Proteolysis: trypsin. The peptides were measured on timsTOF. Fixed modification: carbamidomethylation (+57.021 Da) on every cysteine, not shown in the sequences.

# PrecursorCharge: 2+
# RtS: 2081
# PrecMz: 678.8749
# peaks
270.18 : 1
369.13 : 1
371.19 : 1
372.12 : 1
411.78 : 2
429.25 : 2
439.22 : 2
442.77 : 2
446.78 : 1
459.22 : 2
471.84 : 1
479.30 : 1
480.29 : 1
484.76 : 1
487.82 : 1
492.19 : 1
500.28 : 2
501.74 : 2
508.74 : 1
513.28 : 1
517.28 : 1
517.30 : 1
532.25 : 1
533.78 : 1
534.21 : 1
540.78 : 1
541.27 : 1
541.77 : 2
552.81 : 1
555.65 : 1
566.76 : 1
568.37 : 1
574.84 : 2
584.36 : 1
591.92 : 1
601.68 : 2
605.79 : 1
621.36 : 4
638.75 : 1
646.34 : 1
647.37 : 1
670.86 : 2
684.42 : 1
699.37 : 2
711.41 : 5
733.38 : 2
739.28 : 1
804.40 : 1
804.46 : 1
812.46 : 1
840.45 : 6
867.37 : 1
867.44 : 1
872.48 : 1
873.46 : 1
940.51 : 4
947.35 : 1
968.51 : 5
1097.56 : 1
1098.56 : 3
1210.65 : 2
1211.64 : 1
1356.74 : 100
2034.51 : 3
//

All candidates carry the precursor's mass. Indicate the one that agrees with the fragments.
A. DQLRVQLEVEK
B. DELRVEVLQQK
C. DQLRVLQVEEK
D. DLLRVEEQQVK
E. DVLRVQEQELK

E, namely DVLRVQEQELK.

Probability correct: 99%
Peak identities: 484.76 -> b8++, 517.30 -> y4, 621.36 -> y10++, 646.34 -> y5, 711.41 -> b6, 812.46 -> a7, 840.45 -> b7, 873.46 -> y7, 968.51 -> b8, 1097.56 -> b9, 1356.74 -> precursor